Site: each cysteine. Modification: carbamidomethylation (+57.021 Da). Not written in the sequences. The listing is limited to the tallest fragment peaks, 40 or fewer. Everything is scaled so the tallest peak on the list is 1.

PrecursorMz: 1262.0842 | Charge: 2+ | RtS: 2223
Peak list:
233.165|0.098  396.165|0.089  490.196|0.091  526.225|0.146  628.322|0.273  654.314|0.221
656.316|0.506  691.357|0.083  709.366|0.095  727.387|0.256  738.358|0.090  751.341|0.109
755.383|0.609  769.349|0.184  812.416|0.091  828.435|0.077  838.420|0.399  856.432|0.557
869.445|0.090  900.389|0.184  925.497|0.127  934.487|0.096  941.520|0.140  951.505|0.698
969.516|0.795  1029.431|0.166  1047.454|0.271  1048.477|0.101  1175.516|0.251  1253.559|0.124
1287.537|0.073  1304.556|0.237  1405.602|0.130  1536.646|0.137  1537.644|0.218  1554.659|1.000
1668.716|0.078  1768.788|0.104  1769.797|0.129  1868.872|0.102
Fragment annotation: 1554.659 -> y13, 969.516 -> b9, 951.505 -> b9-18, 755.383 -> b7, 856.432 -> b8, 656.316 -> b6, 838.420 -> b8-18, 628.322 -> a6, 727.387 -> a7, 1537.644 -> y13-17, 1029.431 -> y8, 526.225 -> internal-PGQQD, 941.520 -> a9, 1536.646 -> y13-18, 1769.797 -> y15 M+1, 1768.788 -> y15, 233.165 -> a2, 490.196 -> y4-18, 738.358 -> b7-17, 396.165 -> internal-SNGH, 828.435 -> a8
Best hit: FLSNGHVTIPGQQDKDMFQETM
ID confidence: 0.90
Chemical formula: C109H167N29O36S2 | Mass error: -1.2 ppm | Intensity explained: 71% | Bonds covered: 5 of 21 | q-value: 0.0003 | Protein match: Myosin-9 (MYH9, P35579) | Protein's organism: Homo sapiens | Observed mass: 2522.154 Da

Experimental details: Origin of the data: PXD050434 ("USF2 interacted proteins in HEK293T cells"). Organism: Homo sapiens. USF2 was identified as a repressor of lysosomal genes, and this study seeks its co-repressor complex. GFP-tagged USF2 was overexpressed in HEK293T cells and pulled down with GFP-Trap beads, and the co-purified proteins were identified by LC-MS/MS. GFP-USF2 overexpressed in HEK293T; GFP-Trap magnetic bead pull-down; eluates purified and analysed by LC-MS/MS on an Orbitrap Exploris 240. The sample: strain: HEK293T; material: cells; genotype: overexpression of GFP-USF2; treatment: GFP-Trap pull-down (bait GFP-USF2); extract: GFP-Trap eluate. Protein digestion was performed with trypsin. The mass spectrometer used was Orbitrap Exploris 240, with HCD as the fragmentation method.